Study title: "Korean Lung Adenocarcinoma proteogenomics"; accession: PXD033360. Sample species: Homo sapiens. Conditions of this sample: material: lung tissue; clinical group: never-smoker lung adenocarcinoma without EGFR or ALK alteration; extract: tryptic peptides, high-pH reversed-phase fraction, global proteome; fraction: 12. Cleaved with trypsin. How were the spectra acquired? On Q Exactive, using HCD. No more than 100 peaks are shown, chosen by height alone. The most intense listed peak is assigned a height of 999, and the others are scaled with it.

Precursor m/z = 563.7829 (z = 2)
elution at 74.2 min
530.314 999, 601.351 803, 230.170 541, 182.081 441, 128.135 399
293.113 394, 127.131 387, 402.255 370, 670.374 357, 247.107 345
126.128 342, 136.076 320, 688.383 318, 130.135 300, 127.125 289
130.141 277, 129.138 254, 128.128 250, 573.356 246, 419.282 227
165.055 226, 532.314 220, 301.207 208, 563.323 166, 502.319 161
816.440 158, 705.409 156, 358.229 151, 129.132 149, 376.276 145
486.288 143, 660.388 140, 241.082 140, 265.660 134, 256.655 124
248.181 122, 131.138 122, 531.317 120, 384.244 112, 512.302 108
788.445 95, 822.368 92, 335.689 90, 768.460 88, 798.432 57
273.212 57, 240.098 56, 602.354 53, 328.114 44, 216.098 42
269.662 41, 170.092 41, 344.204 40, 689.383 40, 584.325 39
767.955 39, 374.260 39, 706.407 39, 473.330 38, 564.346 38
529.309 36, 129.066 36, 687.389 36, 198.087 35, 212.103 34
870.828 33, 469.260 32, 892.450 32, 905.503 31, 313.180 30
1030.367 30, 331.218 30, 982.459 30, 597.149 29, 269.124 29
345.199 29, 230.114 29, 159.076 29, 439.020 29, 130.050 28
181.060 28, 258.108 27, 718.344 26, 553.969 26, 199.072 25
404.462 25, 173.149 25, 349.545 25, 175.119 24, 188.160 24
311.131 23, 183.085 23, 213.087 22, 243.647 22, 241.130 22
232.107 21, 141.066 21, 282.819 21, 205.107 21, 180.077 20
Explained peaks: 182.081 -> y1 +Y, 301.207 -> b1 +[+229.1629]-A, 402.255 -> b2 +T, 530.314 -> b3 +Q, 601.351 -> b4 +A, 688.383 -> b5 +S, 816.440 -> b6 +Q, 293.113 -> y2-H2O, 384.244 -> b2-H2O, 512.302 -> b3-H2O, 584.325 -> b4-NH3, 670.374 -> b5-H2O, 798.432 -> b6-H2O, 273.212 -> a1, 374.260 -> a2, 502.319 -> a3, 573.356 -> a4, 660.388 -> a5, 788.445 -> a6, 141.066 -> AS-H2O internal, 159.076 -> AS internal, 198.087 -> SQ-H2O internal, 212.103 -> TQ-H2O internal, 216.098 -> SQ internal, 230.114 -> TQ internal, 240.098 -> QE-H2O internal, 258.108 -> QE internal, 136.076 -> Imm-Y, 230.170 -> tag ion, 126.128 -> reporter, 127.125 -> reporter, 127.131 -> reporter, 128.128 -> reporter, 128.135 -> reporter, 129.132 -> reporter, 129.138 -> reporter, 130.135 -> reporter, 130.141 -> reporter, 131.138 -> reporter, 183.085 -> y1 M+1, 531.317 -> b3 M+1, 602.354 -> b4 M+1, 689.383 -> b5 M+1
Top candidate: [+229.1629]-ATQASQEY - very high
Mods: a TMT 6/10/11-plex tag on the N-terminus | Monoisotopic mass: 1125.5505 Da | Precursor mass error: +0.7 ppm | Matched intensity: 71% | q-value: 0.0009 | Protein: Histone H2AX (H2AX, P16104) | Protein positions: 136-143 | Residues the ladder does not order: none